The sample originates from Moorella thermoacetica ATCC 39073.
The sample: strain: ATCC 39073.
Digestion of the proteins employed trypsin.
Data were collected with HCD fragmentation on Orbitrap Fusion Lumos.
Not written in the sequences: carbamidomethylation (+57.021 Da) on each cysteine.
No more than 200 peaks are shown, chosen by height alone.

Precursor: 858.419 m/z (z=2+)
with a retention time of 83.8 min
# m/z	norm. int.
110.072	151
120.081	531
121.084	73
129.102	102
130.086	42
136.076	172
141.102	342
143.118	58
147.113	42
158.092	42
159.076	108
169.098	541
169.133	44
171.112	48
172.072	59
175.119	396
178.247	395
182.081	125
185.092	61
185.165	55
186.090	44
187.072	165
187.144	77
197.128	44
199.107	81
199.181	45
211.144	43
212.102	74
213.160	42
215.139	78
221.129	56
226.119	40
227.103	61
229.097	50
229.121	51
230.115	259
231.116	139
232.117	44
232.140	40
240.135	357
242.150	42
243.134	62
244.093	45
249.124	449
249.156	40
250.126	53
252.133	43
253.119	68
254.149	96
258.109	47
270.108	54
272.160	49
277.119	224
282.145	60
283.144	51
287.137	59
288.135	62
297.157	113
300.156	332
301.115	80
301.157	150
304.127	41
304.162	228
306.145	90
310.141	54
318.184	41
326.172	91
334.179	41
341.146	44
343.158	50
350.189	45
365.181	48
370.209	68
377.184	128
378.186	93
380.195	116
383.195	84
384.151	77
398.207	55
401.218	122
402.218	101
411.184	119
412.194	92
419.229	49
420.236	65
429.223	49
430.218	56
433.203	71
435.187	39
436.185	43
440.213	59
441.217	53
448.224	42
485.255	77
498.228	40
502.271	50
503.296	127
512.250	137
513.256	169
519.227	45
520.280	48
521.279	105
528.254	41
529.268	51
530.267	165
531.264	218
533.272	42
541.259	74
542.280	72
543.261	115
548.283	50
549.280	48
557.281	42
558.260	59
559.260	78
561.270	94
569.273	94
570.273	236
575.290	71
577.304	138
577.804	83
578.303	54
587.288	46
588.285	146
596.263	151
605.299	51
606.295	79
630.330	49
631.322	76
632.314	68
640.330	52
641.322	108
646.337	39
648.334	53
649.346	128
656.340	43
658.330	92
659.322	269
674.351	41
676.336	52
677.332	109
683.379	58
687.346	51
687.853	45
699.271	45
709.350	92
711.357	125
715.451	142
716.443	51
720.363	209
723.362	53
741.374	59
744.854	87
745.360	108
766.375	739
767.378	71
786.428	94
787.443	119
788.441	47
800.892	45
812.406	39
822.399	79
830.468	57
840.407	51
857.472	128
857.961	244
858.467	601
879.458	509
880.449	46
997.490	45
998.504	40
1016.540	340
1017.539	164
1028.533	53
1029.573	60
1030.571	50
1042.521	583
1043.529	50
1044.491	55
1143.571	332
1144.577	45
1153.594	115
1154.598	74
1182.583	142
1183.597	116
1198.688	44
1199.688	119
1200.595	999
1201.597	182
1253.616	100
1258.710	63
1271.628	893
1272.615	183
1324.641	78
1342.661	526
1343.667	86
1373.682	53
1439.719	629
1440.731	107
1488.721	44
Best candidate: FEPAAGTYLGLYEER (99%)
Molecular formula: C79H114N18O25 | Monoisotopic mass: 1714.8203 Da | Matched intensity: 46% | Bonds covered: 13 of 14 | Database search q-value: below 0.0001
Annotation: 120.081 (imm F), 121.084 (imm F isotope), 136.076 (imm Y), 141.102 (int(PA-CO)), 143.118 (int(LG-CO)), 158.092 (y(1)-NH3), 159.076 (int(GT)), 169.098 (int(PA)), 171.112 (int(LG)), 175.119 (y(1)), 199.107 (int(EP-CO)), 212.102 (int(AGT-H2O)), 227.103 (int(EP)), 230.115 (int(AGT)), 240.135 (int(PAA)), 249.124 (a(2)), 250.126 (a(2) isotope), 277.119 (b(2)), 287.137 (y(2)-NH3), 297.157 (int(PAAG)), 304.162 (y(2)), 334.179 (int(YLG)), 398.207 (int(PAAGT)), 433.203 (y(3)), 513.256 (y(8)-NH3++), 561.270 (int(PAAGTY)), 596.263 (y(4)), 709.350 (y(5)), 711.357 (y(13)-H2O++), 720.363 (y(13)++), 766.375 (y(6)), 767.378 (y(6) isotope), 879.458 (y(7)), 1042.521 (y(8)), 1043.529 (y(8) isotope), 1143.571 (y(9)), 1144.577 (y(9) isotope), 1182.583 (y(10)-H2O), 1200.595 (y(10)), 1201.597 (y(10) isotope), 1253.616 (y(11)-H2O), 1271.628 (y(11)), 1342.661 (y(12)), 1343.667 (y(12) isotope), 1439.719 (y(13)), 1440.731 (y(13) isotope)